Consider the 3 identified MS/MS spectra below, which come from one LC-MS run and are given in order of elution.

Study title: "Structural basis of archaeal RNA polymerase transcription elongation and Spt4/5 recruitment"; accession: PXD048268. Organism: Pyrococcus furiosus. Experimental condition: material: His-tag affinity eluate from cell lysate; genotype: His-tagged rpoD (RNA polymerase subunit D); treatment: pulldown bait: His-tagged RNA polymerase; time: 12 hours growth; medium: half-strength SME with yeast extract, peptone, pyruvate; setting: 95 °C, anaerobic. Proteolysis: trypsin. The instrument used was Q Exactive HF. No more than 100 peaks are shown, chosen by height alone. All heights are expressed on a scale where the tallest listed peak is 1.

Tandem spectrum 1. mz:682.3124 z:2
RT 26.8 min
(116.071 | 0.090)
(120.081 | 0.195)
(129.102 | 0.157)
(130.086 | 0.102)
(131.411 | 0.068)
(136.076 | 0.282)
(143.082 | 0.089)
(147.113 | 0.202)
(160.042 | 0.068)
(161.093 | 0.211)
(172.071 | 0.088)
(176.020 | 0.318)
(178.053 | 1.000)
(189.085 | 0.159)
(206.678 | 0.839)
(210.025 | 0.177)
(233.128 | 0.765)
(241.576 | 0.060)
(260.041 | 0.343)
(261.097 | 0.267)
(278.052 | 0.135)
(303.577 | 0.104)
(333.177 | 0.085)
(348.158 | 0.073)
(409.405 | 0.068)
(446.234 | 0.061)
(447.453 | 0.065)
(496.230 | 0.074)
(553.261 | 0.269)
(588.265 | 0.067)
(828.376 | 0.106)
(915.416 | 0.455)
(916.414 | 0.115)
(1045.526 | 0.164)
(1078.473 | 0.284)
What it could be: {"TSPYSFQGYGEK": "99%"}
PTMs: none
Calculated monoisotopic mass: 1362.6092 Da
Precursor mass error: +0.8 ppm
Explained intensity: 36%
Backbone bonds with an ion: 8 of 11
Measured neutral mass: 1362.610 Da
Residues whose order the peaks leave open: T1-S2, F6-Q7, G10-E11
What each peak is: 120.081: immonium F; 129.102: y1-H2O; 130.086: y1-NH3; 136.076: immonium Y; 147.113: y1; 161.093: a2; 189.085: b2; 333.177: y3; 496.230: y4; 553.261: y5; 588.265: y10 2+; 828.376: y7; 915.416: y8; 916.414: y8 13C; 1078.473: y9

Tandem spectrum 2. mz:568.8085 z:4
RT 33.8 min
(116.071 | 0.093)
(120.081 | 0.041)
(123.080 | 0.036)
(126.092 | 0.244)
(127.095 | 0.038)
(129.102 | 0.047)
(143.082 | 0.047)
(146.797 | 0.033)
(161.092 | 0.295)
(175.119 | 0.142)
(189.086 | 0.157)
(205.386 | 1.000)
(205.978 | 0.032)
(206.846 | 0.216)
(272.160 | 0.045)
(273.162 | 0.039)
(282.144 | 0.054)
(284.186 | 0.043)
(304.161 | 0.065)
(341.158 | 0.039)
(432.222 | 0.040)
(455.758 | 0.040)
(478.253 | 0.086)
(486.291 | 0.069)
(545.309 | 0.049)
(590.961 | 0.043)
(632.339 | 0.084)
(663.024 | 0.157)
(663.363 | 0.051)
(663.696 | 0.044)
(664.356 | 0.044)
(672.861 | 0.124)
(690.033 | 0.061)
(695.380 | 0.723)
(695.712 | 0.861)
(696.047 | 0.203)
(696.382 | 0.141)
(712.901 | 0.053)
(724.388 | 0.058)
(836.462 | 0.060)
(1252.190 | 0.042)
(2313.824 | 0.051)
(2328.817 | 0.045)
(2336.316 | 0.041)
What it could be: {"TSPPRFLEERGLGTVSLQER": "90%"}
PTMs: none
Calculated monoisotopic mass: 2271.1971 Da
Precursor mass error: +3.4 ppm
Explained intensity: 57%
Backbone bonds with an ion: 9 of 19
Measured neutral mass: 2271.205 Da
Residues whose order the peaks leave open: P4-E8, E9-V15
What each peak is: 120.081: immonium F; 161.092: a2; 175.119: y1; 189.086: b2; 272.160: int(LGT); 282.144: int(SPP); 304.161: y2; 432.222: y3; 545.309: y4; 632.339: y5; 663.024: y17 3+; 663.363: y17 3+ 13C; 663.696: y17 3+ 13C2; 664.356: y12-NH3 2+; 672.861: y12 2+; 695.380: y18 3+; 695.712: y18 3+ 13C; 696.047: y18 3+ 13C2; 696.382: y18 3+ 13C3; 724.388: y19 3+

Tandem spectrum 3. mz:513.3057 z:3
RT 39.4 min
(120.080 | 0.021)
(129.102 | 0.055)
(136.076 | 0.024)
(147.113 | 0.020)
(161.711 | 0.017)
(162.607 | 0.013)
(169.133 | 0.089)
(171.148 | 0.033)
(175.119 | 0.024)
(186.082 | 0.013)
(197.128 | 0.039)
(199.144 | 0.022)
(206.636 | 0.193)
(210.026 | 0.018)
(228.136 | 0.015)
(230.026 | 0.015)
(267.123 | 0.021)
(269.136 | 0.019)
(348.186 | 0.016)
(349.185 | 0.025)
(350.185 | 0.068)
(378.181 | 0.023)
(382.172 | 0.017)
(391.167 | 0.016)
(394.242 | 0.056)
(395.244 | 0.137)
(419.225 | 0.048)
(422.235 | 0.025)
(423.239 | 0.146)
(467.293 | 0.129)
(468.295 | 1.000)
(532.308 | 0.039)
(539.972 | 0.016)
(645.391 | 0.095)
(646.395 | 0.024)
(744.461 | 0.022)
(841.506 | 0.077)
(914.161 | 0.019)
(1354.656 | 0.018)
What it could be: {"VVEAAAGVPVLLSGGAK": "90%"}
PTMs: none
Calculated monoisotopic mass: 1536.8875 Da
Precursor mass error: +5.0 ppm
Explained intensity: 16%
Backbone bonds with an ion: 7 of 16
Measured neutral mass: 1536.895 Da
Residues whose order the peaks leave open: E3-V8, S13-A16
What each peak is: 129.102: y1-H2O; 147.113: y1; 171.148: a2; 199.144: b2; 419.225: y5; 532.308: y6; 645.391: y7; 646.395: y7 13C; 744.461: y8; 841.506: y9